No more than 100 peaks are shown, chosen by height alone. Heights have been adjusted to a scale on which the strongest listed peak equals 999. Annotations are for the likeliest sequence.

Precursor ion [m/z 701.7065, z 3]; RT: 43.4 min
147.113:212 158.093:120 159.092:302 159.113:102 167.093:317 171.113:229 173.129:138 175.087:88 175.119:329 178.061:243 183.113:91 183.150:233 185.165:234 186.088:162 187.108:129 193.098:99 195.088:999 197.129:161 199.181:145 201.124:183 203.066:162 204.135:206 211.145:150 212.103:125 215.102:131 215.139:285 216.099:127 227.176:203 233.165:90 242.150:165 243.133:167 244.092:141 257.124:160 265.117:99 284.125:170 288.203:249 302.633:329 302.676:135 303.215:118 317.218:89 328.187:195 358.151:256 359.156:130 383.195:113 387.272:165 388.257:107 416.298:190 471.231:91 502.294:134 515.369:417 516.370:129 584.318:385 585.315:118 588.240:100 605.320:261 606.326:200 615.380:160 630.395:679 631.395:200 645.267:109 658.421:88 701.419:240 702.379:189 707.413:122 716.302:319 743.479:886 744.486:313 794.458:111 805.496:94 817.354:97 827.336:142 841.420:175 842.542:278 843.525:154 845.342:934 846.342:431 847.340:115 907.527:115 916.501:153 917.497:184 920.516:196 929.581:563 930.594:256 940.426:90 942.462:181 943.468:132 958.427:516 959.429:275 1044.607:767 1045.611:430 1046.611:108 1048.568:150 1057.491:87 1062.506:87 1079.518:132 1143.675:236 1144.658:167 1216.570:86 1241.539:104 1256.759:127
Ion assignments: 147.113 is y1 +K, 204.135 is y2 +G, 317.218 is y3 +I, 159.113 is y3++, 388.257 is y4 +A, 707.413 is y7 +TAF, 907.527 is y9 +SI, 471.231 is b4, 584.318 is b5 +L, 794.458 is b7 +PL, 187.108 is y2-NH3
Best match: HSVFLPLASDESITAFAIGK
How sure: highly likely
PTMs: none; Error: -3.4 ppm; Share of listed intensity explained: 8%; Species: Echinococcus multilocularis; Measured neutral mass: 2102.098 Da
Likely co-fragmented peptide: EILQDFTVAVLR (2+, m/z 702.40): 175.119 is y1, 243.133 is b2, 288.203 is y2, 387.272 is y3, 658.421 is y6, 805.496 is y7, 920.516 is y8

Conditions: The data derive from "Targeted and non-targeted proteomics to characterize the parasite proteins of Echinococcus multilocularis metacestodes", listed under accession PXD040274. The sample derives from Echinococcus multilocularis. Conditions of this sample: material: metacestode vesicle tissue; method: nanoLC C18, Q Exactive, data-dependent label-free. enzyme=trypsin. Peptides were fragmented with HCD.